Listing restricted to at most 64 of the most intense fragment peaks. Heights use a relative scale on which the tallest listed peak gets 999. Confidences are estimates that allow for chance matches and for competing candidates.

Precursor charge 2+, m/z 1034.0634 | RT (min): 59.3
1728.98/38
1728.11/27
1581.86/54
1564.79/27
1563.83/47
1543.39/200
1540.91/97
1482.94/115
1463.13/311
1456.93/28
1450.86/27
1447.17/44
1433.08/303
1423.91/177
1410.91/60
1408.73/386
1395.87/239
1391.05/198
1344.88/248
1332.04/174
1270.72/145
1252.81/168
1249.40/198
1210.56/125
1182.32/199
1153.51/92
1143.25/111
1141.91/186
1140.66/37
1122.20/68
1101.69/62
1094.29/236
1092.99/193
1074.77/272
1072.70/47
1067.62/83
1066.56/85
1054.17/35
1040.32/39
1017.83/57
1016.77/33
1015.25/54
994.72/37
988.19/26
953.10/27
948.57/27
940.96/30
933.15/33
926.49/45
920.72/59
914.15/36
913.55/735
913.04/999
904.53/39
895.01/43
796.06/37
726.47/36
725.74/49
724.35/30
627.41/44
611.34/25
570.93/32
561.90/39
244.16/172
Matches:
1) ELPPSSQNIMATILQSIPK (prob. 90%)
Modifications: none
Chemical formula: C91H155N23O29S
Mass error: +2.0 ppm
Share of listed intensity explained: 17%
Measured neutral mass: 2066.112 Da
Peak assignments:
244.16 y2
611.34 b6
913.04 y17++
948.57 b9-H2O
1101.69 y10
1140.66 a11
1456.93 y13
1728.11 y16

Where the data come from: Sample origin: Nitrosopumilus maritimus SCM1. The sample: strain: SCM1; material: whole cells; medium: trace metal clean medium with 1 mM ammonia. Digestion: trypsin. Which instrument? Orbitrap Fusion. Fragments were measured at unit resolution, so match them within 0.5 m/z.